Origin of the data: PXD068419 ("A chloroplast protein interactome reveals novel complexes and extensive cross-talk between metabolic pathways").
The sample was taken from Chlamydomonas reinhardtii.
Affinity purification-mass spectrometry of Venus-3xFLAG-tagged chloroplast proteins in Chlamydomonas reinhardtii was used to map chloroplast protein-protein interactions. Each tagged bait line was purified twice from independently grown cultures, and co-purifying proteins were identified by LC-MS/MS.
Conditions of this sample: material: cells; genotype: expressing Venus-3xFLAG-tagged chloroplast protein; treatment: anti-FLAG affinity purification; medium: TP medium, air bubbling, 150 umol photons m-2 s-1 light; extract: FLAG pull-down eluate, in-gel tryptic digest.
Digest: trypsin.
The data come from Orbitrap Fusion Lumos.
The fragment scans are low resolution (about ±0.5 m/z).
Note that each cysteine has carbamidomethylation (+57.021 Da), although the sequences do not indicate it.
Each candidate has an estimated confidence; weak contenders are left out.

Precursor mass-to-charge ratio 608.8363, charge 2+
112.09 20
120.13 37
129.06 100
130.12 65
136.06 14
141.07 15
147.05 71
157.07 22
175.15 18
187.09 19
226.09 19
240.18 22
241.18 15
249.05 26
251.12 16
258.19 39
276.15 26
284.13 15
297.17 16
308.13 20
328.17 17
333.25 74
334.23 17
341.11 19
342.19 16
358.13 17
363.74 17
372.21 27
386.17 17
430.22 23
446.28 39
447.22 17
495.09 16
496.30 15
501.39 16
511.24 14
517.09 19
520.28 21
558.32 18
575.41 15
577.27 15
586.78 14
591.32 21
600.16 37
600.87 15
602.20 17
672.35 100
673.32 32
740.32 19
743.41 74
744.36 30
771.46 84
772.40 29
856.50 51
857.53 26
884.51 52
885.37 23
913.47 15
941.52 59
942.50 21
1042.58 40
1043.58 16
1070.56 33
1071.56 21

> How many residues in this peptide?
It contains 11 residues.

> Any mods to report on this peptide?
No, none to report.

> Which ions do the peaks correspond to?
147.05: y1 +K; 276.15: y2 +E; 333.25: y3 +G; 446.28: y4 +L; 430.22: b4; 558.32: b5 +Q; 672.35: b6 +N; 771.46: b7 +V; 884.51: b8 +L; 941.52: b9 +G; 1070.56: b10 +E; 129.06: y1-H2O; 258.19: y2-H2O; 600.16: prec-H2O^2+; 673.32: b6 13C; 772.40: b7 13C; 885.37: b8 13C; 942.50: b9 13C; 1071.56: b10 13C

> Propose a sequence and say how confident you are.
ATRTQNVLGEK
ID confidence: high